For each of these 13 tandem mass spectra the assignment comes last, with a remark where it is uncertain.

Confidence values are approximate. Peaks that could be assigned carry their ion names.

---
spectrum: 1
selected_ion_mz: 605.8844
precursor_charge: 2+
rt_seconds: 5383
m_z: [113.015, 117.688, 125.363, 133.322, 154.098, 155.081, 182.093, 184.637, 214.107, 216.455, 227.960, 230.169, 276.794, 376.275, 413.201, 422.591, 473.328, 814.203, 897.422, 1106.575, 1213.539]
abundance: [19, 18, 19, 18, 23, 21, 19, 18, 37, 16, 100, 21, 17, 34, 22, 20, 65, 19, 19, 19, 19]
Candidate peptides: no reliable match

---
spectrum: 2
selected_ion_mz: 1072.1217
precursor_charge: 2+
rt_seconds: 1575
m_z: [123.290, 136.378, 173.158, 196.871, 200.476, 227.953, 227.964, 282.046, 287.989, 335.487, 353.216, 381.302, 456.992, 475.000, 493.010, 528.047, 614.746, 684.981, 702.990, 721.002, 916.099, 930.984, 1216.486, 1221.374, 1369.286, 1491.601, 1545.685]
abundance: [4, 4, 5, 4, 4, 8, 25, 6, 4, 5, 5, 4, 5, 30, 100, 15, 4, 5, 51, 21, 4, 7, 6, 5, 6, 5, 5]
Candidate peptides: unidentified

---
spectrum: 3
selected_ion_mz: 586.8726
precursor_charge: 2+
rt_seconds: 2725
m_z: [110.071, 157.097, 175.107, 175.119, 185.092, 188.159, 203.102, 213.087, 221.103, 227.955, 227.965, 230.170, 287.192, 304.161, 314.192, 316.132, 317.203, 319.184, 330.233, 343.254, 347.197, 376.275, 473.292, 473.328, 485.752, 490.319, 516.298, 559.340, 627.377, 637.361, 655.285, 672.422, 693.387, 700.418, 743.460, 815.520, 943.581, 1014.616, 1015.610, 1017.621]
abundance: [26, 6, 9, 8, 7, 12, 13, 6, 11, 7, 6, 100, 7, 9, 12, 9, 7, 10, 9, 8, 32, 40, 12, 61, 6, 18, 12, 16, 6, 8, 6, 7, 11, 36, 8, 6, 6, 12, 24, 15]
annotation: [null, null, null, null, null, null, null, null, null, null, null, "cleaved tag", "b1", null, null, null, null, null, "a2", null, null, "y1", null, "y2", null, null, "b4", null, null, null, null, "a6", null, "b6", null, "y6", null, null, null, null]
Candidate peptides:
1. (tmt)-GATGAIPK(tmt), 85%
Mods: a TMT 6/10/11-plex tag on the N-terminus and a TMT 6/10/11-plex tag on K8; Order not fixed by the main ion series: T3-G4, A5-I6

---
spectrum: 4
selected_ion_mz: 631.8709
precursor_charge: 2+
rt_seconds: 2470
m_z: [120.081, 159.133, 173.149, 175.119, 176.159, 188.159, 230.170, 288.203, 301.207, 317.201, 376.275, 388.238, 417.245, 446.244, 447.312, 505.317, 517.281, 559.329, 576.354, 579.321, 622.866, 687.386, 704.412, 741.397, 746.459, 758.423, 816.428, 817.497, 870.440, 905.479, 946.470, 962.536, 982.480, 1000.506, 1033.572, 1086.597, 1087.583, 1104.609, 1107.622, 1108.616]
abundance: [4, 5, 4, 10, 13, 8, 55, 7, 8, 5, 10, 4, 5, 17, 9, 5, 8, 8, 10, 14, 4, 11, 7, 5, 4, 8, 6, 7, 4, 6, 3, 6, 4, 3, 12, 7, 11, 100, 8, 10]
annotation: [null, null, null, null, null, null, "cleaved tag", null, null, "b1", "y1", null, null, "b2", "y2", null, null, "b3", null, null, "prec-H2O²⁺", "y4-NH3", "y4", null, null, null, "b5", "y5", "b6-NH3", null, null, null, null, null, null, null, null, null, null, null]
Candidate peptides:
1. (tmt)-SELEQAK(tmt), 60%
2. (tmt)-SEIDNVK(tmt), 5%

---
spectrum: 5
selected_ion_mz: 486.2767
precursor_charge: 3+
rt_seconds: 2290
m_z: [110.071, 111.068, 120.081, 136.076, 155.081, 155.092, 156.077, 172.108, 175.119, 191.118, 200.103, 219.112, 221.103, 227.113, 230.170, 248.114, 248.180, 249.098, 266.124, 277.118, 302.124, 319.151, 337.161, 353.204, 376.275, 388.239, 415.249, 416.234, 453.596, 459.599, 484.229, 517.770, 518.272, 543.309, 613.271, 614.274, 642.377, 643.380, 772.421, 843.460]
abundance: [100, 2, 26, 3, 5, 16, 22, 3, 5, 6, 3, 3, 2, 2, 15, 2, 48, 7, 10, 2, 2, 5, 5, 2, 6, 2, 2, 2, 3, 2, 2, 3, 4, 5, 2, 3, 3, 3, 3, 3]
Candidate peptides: no peptide assigned

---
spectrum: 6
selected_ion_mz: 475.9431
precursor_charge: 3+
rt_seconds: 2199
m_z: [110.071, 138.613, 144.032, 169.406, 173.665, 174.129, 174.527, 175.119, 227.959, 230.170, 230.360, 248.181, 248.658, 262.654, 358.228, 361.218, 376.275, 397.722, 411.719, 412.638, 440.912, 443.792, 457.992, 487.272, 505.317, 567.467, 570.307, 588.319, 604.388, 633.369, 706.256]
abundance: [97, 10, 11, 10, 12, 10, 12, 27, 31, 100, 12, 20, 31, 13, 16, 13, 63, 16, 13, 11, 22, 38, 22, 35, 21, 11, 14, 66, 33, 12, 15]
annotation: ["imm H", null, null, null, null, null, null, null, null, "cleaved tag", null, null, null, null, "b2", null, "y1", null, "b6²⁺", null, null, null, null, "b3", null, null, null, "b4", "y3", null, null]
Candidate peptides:
1. (tmt)-GAETPHEVK(tmt), 75%

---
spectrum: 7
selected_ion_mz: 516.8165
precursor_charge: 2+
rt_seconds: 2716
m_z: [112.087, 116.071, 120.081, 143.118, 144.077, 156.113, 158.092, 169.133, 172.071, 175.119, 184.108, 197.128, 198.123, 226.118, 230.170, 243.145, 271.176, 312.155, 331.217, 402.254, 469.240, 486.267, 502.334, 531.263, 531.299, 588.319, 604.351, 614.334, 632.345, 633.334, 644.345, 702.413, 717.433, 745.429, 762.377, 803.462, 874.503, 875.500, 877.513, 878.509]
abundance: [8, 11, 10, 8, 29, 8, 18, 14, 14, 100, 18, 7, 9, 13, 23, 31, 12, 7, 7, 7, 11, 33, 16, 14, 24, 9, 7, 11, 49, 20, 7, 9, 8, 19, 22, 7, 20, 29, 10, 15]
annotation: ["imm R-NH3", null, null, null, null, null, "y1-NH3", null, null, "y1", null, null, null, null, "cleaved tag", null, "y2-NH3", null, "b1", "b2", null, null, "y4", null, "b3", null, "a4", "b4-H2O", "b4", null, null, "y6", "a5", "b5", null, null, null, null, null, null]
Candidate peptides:
1. (tmt)-TAETILR, 85%
Mods: a TMT 6/10/11-plex tag on the N-terminus; Order not fixed by the main ion series: none

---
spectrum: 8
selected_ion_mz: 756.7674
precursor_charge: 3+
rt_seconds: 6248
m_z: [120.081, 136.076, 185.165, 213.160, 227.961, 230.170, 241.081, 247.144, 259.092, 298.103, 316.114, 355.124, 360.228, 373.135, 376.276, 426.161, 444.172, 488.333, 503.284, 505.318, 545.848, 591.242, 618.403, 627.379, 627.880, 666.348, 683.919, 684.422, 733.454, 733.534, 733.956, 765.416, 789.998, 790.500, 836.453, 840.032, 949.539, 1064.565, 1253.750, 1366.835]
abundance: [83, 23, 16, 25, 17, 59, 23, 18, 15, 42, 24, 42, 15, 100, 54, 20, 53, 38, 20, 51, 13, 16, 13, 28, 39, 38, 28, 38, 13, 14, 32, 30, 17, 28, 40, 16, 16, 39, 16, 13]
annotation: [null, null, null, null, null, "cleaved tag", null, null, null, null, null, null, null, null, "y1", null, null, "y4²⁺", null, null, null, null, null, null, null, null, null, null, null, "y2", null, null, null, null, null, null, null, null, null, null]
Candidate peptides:
1. (tmt)-LSAALANM(ox)EM(ox)ELK(tmt)K(tmt), 25%

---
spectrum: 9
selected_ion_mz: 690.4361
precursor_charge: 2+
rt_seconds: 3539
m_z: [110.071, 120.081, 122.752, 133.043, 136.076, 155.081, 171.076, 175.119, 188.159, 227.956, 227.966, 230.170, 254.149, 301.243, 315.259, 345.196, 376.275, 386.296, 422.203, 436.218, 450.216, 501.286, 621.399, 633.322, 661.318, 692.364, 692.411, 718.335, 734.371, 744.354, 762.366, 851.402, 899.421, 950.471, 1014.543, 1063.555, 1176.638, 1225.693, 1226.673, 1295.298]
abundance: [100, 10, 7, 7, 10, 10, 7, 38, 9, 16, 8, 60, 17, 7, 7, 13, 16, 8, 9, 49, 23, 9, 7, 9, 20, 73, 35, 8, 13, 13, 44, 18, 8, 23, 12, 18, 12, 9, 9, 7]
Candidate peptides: not identified

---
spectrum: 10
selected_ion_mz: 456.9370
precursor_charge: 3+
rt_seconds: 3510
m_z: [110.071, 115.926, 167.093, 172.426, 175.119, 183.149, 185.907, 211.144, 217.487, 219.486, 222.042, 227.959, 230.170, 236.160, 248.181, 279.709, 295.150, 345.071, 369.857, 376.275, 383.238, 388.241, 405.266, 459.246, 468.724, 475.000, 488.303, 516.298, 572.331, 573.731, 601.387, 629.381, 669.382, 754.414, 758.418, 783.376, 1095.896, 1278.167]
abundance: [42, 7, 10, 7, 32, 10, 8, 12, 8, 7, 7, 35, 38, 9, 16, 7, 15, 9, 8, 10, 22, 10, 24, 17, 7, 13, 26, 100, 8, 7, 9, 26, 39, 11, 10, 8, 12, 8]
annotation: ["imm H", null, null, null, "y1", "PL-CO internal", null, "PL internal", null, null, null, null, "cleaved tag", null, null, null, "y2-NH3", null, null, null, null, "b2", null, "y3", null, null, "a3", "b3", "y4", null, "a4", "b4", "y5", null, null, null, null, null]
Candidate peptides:
1. (tmt)-TGQIAPLFHR, 99%
Mods: a TMT 6/10/11-plex tag on the N-terminus; Order not fixed by the main ion series: T1-G2, F8-H9

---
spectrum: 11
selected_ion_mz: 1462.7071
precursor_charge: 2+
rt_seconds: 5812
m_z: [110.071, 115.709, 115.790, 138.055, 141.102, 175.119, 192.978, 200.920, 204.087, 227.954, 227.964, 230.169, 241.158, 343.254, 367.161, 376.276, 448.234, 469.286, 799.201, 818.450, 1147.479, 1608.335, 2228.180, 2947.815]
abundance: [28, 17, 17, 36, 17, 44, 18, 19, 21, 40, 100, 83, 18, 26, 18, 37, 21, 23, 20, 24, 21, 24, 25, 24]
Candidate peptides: unidentified

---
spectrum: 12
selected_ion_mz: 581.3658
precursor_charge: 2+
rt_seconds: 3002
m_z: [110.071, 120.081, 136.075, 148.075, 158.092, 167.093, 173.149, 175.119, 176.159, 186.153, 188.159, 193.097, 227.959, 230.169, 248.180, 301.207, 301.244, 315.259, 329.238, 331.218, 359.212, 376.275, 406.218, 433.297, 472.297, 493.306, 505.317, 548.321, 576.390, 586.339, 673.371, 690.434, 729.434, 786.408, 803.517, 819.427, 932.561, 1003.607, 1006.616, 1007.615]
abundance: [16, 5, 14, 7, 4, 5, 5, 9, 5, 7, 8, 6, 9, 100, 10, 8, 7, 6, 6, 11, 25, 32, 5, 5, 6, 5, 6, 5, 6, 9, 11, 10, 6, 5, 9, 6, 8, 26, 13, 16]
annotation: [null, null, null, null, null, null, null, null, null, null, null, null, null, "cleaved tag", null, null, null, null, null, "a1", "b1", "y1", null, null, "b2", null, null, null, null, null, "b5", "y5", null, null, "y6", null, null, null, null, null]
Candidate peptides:
1. (tmt)-ELGSGLK(tmt), 30%

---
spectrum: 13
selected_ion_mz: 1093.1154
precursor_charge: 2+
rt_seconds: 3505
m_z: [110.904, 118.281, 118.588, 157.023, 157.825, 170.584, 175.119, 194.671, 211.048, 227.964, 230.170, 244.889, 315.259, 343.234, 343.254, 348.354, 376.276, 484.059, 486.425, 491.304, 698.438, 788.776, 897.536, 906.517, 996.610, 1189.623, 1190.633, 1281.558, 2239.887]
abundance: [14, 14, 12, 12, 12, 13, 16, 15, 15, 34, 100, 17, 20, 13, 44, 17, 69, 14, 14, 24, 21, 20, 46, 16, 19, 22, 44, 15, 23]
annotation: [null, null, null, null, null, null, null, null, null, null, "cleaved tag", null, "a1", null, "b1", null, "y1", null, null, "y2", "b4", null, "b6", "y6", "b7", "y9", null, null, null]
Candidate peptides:
1. (tmt)-LINQAQVPADTQSVDK(tmt), 90%
Mods: a TMT 6/10/11-plex tag on the N-terminus and a TMT 6/10/11-plex tag on K16; Order not fixed by the main ion series: I2-Q4, A5-Q6, P8-D10, T11-V14

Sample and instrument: Sample origin: Drosophila melanogaster. Recorded for this sample: material: embryos; time: 18-24 h after egg laying; extract: anti-HA immunoprecipitation; mixed conditions: BRWD3-HA IP and Oregon-R control IP, 3 replicates each. Enzyme used for proteolysis: trypsin. For these measurements the instrument was Orbitrap Fusion and fragmentation was done by HCD.